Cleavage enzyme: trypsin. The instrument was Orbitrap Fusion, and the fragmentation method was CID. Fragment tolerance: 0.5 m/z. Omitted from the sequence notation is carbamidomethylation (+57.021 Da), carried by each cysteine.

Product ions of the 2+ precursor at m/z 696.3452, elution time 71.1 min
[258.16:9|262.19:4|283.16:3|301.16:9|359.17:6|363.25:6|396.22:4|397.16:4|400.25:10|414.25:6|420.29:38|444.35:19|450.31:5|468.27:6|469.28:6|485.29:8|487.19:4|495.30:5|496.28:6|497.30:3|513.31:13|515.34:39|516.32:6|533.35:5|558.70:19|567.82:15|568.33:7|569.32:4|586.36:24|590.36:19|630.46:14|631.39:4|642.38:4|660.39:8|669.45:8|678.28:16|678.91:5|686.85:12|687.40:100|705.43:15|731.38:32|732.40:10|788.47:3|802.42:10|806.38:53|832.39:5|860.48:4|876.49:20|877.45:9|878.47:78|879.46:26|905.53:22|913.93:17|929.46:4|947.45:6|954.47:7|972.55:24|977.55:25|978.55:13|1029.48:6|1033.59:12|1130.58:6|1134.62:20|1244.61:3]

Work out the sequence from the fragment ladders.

The 2+ precursor at m/z 696.3452 corresponds to a neutral mass of 1390.676 Da.

y ions: C-terminus first, starting mass water plus a proton (19.018):
y2 262.19: +243.17 = maybe D + K/Q, or E + N, or G + W, or R + S; order not shown
y3 363.25: +101.06 = T
y4 420.29: +57.04 = G
y5 533.35: +113.06 = L/I
y6 590.36: +57.01 = G
y7 705.43: +115.07 = D
y8 806.38: +100.95 = T
y9 905.53: +99.15 = V
y10 1033.59: +128.06 = K/Q
y11 1134.62: +101.03 = T
MH+ exceeds the last y ion by 257.06, corresponding to maybe A + W, or C(+57.02) + P, or E + K/Q, or R + T; order not shown

Here is the b series, read from the N-terminus and starting from a proton (1.007):
b2 258.16: +257.15 = maybe A + W, or C(+57.02) + P, or E + K/Q, or R + T; order not shown
b3 359.17: +101.01 = T
b4 487.19: +128.02 = K/Q
b5 586.36: +99.17 = V
b7 802.42: +216.06 = maybe D + T, or E + S; order not shown
b9 972.55: +170.13 = maybe A + V, or G + L/I; order not shown
b10 1029.48: +56.93 = G
b11 1130.58: +101.10 = T
MH+ minus water minus the last b ion: 243.09 = maybe D + K/Q, or E + N, or G + W, or R + S; order not shown

So far the sequence reads [257.15 Da]T(K/Q)VTDGLGT[243.17 Da], with masses in place of the unread parts. L is written for L/I.

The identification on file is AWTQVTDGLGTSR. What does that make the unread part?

- AW: calculated 257.116, observed 257.15
- SR: calculated 243.133, observed 243.17
Calculated mass 1390.684 Da; observed 1390.676 Da.

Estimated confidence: very high, 99%
Peak assignments: 258.16 [b2]; 262.19 [y2]; 359.17 [b3]; 363.25 [y3]; 420.29 [y4]; 444.35 [y9-H2O^2+]; 487.19 [b4]; 515.34 [y5-H2O]; 533.35 [y5]; 567.82 [y11^2+]; 568.33 [b5-H2O]; 586.36 [b5]; 590.36 [y6]; 669.45 [b6-H2O]; 705.43 [y7]; 788.47 [y8-H2O]; 802.42 [b7]; 806.38 [y8]; 905.53 [y9]; 954.47 [b9-H2O]; 972.55 [b9]; 1029.48 [b10]; 1033.59 [y10]; 1130.58 [b11]; 1134.62 [y11]